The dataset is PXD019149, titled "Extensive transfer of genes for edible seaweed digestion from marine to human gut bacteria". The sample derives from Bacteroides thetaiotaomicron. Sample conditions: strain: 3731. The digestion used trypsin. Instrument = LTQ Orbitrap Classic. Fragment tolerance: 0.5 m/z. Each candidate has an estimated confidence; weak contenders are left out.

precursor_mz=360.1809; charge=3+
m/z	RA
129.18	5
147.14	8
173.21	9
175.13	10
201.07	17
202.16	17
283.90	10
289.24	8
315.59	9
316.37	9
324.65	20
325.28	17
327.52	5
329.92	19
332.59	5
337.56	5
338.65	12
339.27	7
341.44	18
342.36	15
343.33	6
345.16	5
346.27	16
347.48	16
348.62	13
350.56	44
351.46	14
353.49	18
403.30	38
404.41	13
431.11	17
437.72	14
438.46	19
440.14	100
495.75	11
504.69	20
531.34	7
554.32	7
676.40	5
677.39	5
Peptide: AEKPSYGGNR (confident, 99%)
Mods: none; Elemental formula: C45H71N15O16; Calculated mass: 1077.5203 Da; Precursor error: +0.5 ppm; Explained intensity: 49%; From protein: RNA-binding protein (DW011_22845, A0A139K8X4); Position in protein: 81-90; Taxon: Bacteroides thetaiotaomicron; Order taken from the database: K3-P4
Matched peaks: 175.13 is y1, 289.24 is y2, 346.27 is y3, 403.30 is y4, 202.16 is y4²⁺, 283.90 is y5²⁺, 327.52 is y6²⁺, 440.14 is y8²⁺, 504.69 is y9²⁺, 201.07 is b2, 676.40 is b6, 338.65 is b6²⁺, 329.92 is b6-H2O²⁺, 173.21 is a2, 404.41 is y4+i